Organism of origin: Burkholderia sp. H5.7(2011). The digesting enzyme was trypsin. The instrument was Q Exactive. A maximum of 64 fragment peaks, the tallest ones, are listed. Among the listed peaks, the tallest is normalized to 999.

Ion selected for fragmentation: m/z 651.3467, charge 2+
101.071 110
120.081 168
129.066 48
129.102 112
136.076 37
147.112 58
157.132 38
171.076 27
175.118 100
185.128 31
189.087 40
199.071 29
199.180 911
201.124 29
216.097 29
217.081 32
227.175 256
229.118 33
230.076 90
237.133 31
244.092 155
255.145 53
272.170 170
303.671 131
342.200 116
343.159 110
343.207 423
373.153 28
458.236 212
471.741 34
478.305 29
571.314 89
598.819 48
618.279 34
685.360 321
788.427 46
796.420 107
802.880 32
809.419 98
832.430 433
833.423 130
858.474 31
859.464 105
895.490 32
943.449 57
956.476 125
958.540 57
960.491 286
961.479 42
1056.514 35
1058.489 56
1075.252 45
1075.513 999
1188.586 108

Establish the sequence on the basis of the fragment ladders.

A neutral mass of 1300.679 Da follows from the precursor at m/z 651.3467 with charge 2+.

y ladder as read from the C-terminus, with water plus a proton (19.018) as the base:
y1 175.118: +156.100 = R
y2 272.170: +97.052 = P
y3 343.207: +71.037 = A
y4 458.236: +115.029 = D
y5 571.314: +113.078 = L/I
y6 685.360: +114.046 = N
y7 832.430: +147.070 = F
y8 960.491: +128.061 = Q
y9 1075.513: +115.022 = D
y10 1188.586: +113.073 = L/I
MH+ minus the last y ion: 113.10 = L/I

Start at 1.007 (a proton) and follow the b series from the N-terminus:
b2 227.175: +226.168 = tentatively L/I + L/I
b3 342.200: +115.025 = D

The peptide assignment is IIDQFNLDAPR, for which the calculated mass is 1300.678 Da. Telling L from I takes more than these masses.

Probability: 0.99
What each peak is: 1075.513 [y9], 199.180 [a2], 832.430 [y7], 343.207 [y3], 685.360 [y6], 960.491 [y8], 227.175 [b2], 458.236 [y4], 272.170 [y2], 120.081 [immonium F], 244.092 [DQ internal], 342.200 [b3], 101.071 [immonium Q], 343.159 [NLD internal], 1188.586 [y10], 175.118 [y1], 571.314 [y5], 943.449 [y8-NH3], 1058.489 [y9-NH3], 255.145 [y2-NH3], 471.741 [y8-H2O^2+], 229.118 [ID internal], 201.124 [ID-CO internal], 216.097 [DQ-CO internal]